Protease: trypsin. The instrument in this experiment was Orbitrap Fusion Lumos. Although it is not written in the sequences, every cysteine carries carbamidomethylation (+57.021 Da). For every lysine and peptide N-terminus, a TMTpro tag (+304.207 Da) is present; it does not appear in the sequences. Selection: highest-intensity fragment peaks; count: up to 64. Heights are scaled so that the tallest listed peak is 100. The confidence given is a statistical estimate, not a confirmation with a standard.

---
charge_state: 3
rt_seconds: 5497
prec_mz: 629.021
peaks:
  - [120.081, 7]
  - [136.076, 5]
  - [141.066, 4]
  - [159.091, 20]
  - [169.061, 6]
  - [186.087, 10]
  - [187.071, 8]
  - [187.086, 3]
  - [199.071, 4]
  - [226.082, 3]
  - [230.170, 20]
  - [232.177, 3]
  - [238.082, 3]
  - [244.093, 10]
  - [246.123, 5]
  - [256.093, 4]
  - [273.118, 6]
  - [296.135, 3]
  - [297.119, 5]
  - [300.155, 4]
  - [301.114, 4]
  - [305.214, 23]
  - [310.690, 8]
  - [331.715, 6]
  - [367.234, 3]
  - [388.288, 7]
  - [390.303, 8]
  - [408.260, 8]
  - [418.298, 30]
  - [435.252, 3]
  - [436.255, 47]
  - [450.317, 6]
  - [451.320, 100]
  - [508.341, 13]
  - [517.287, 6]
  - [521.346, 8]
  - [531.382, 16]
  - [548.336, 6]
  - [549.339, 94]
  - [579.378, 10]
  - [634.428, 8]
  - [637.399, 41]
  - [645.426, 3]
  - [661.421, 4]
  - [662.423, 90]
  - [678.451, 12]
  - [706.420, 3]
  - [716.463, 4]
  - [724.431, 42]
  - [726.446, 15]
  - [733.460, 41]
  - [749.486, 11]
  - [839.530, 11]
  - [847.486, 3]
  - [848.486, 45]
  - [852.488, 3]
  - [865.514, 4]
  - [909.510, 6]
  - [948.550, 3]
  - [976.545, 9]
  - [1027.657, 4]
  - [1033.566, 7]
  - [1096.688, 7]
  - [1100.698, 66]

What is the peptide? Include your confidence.
MLLADQGQSWK [99%]

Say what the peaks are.
imm W 159.091
int. QG 186.087
int. AD 187.071
int. DQ 244.093
int. GQS 273.118
int. LAD 300.155
int. DQG 301.114
whole tag 305.214
y2-NH3 2+ 310.690
a1 408.260
b1 436.255
y1 451.320
a2 521.346
b2 549.339
a3 634.428
y2 637.399
b3 662.423
y3-H2O 706.420
y3 724.431
b4 733.460
b5 848.486
y4 852.488
y5 909.510
a6 948.550
b6 976.545
b7 1033.566

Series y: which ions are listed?
y1, y2, y3, y4 and y5.

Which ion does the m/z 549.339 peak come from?
m/z 549.339, ion b2, the first 2 residues (ML), charge 1+.